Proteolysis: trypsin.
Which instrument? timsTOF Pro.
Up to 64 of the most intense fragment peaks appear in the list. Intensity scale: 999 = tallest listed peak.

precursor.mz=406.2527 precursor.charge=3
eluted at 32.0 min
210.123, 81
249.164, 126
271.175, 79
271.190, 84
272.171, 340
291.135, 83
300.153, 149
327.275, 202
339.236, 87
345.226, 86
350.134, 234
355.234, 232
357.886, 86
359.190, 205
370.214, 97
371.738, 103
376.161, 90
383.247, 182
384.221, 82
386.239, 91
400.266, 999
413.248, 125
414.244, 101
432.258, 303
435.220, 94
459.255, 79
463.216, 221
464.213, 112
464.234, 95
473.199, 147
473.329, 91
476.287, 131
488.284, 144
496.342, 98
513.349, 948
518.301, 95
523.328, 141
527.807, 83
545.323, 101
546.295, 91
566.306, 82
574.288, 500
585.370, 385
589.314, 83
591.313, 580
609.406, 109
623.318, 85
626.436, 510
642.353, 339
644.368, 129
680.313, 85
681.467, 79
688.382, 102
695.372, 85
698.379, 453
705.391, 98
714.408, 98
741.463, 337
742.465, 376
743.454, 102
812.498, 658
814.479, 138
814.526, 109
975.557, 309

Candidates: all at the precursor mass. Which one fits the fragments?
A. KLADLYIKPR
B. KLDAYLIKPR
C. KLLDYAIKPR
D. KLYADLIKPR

Pick D, KLYADLIKPR. The number of matched b and y ions is 6 for A, 7 for B, 5 for C and 10 for D.

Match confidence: high, 99%
Annotated peaks: 400.266 = y3+, 513.349 = y4+, 812.498 = y7+, 591.313 = b5+, 626.436 = y5+, 574.288 = b5-NH3+, 272.171 = y2+, 741.463 = y6+, 975.557 = y8+, 350.134 = internal-YAD, 463.216 = internal-LYAD, 300.153 = internal-ADL, 488.284 = y8++, 476.287 = b4+, 609.406 = y5-NH3+, 339.236 = internal-IKP, 459.255 = b4-NH3+